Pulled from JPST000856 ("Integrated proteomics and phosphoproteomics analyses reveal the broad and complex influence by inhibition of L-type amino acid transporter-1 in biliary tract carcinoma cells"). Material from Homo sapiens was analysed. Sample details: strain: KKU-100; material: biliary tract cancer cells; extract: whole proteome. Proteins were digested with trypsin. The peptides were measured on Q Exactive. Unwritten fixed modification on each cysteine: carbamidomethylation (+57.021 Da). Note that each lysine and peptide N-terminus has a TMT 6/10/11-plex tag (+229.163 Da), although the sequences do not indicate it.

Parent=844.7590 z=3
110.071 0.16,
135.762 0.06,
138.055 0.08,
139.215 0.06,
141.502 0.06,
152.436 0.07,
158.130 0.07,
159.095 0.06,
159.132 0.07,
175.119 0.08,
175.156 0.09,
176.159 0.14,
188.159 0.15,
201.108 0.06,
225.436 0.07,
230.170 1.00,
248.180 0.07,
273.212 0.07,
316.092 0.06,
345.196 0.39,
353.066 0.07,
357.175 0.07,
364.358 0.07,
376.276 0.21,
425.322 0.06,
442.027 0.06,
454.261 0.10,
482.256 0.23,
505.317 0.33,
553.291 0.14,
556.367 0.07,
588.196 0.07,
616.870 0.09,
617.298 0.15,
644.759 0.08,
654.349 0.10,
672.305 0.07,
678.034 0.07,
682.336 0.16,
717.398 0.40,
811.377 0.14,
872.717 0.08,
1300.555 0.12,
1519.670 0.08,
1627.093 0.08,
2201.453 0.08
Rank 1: DHAEEGTSEDGTKPDEK (prob. 0.99)
Chemical formula: C97[13C]12H173N24[15N]3O41; Monoisotopic mass: 2531.2596 Da; Precursor mass error: -1.7 ppm; Bond coverage: 9 of 16; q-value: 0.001; Protein: G patch domain-containing protein 8 (GPATCH8, Q9UKJ3); Residues: 321-337; Taxon: Homo sapiens
Peaks accounted for:
m/z 376.276: y1
m/z 505.317: y2
m/z 717.398: y4
m/z 616.870: y7 2+
m/z 345.196: b1
m/z 482.256: b2
m/z 553.291: b3
m/z 682.336: b4
m/z 811.377: b5
m/z 1300.555: b10
m/z 454.261: a2
m/z 556.367: int(TKP)
m/z 110.071: Imm-H
m/z 230.170: tag ion